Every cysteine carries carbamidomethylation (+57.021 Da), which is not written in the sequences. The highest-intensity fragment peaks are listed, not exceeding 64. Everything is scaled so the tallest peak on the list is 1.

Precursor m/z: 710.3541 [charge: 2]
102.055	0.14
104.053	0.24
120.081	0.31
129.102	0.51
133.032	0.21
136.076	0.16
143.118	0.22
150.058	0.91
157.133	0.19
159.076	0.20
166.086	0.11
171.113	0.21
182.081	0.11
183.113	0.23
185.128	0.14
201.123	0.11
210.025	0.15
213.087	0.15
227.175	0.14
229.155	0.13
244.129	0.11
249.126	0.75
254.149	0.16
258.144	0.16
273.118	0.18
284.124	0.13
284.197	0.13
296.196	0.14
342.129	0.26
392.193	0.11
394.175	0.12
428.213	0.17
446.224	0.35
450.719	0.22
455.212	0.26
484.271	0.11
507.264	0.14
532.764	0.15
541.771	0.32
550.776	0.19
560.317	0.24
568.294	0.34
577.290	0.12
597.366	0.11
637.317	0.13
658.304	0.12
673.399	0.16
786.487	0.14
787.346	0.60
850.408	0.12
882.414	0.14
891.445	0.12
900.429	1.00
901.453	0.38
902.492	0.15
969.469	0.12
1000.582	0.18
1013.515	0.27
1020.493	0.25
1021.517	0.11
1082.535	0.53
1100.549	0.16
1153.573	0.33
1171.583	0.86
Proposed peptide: KDTTPDELLSAVM [0.99]
Mass error: -1.9 ppm | Intensity explained: 65% | Backbone bonds with an ion: 9 of 12 | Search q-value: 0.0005 | Species: Homo sapiens | Peptide ends: one end was not made by the enzyme
Identified fragments: y(1) 150.058 | y(2) 249.126 | b(2) 244.129 | b(4) 446.224 | b(6) 658.304 | b(7) 787.346 | b(7)^2+ 394.175 | b(8) 900.429 | b(8)^2+ 450.719 | b(9) 1013.515 | b(9)^2+ 507.264 | b(10) 1100.549 | b(10)^2+ 550.776 | b(11) 1171.583 | b(4)-18 428.213 | b(8)-18 882.414 | b(10)-18 1082.535 | b(10)-18^2+ 541.771 | b(11)-18 1153.573 | b(11)-18^2+ 577.290 | int AV-28 143.118 | int SA 159.076 | int AV 171.113 | int LS-18 183.113 | int LS 201.123 | int PD 213.087 | int LL 227.175 | int SAV 258.144 | int PDE 342.129 | int PDEL 455.212 | int PDELL 568.294 | immonium E 102.055 | immonium M 104.053

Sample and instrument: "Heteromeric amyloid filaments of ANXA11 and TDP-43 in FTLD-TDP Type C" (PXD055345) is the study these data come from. The sample was taken from Homo sapiens. Experimental condition: material: prefrontal cortex, sarkosyl-insoluble filament extract; clinical group: FTLD-TDP type C; extract: sarkosyl-insoluble, chymotrypsin digest; fraction: 2. Enzymatic digestion was performed using chymotrypsin. Spectra were acquired by HCD fragmentation; the instrument was Q Exactive Plus.